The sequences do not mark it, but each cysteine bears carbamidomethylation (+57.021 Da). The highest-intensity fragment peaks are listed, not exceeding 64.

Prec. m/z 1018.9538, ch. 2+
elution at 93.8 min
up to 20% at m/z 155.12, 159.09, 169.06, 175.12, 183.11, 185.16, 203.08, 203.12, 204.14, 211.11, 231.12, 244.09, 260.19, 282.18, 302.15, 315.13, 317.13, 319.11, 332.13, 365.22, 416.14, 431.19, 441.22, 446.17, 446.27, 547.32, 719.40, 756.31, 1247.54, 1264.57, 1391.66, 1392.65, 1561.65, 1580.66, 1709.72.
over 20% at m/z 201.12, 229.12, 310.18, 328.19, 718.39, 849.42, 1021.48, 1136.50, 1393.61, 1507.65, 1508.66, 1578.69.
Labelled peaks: y2+ at 260.19, y3+ at 446.27, y4+ at 547.32, y6+ at 718.39, y7+ at 849.42, y9+ at 1021.48, y10+ at 1136.50, y11+ at 1264.57, y12+ at 1393.61, y13+ at 1507.65, y14+ at 1578.69, y15+ at 1709.72, b2+ at 229.12, b3+ at 328.19, y11-NH3+ at 1247.54, y14-NH3+ at 1561.65, b2-H2O+ at 211.11, b3-H2O+ at 310.18, b4-H2O+ at 441.22, b7-NH3+ at 756.31, a2+ at 201.12, MA internal at 203.08, VM-CO internal at 203.12, VM internal at 231.12, NE internal at 244.09, VMA internal at 302.15, ANE internal at 315.13, MAN internal at 317.13, QDGD internal at 416.14, MANE internal at 446.17, W immonium at 159.09, y13+ isotope at 1508.66
Match: EVVMANEQDGDMGNTWLK
Est. probability: 99%
PTMs: none | Elemental formula: C85H133N23O31S2 | Precursor mass error: -2.4 ppm | Bond coverage: 13 of 17 | Protein's organism: Ruegeria pomeroyi | Order taken from the database: E1-V2, G10-D11, G13-N14, L17-K18

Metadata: Organisms in this study: Alteromonas macleodii and Ruegeria pomeroyi DSS-3. Sample conditions: strain: DSS-3; material: cells; medium: acetate. Protein digestion was performed with trypsin. The instrument was Orbitrap Fusion.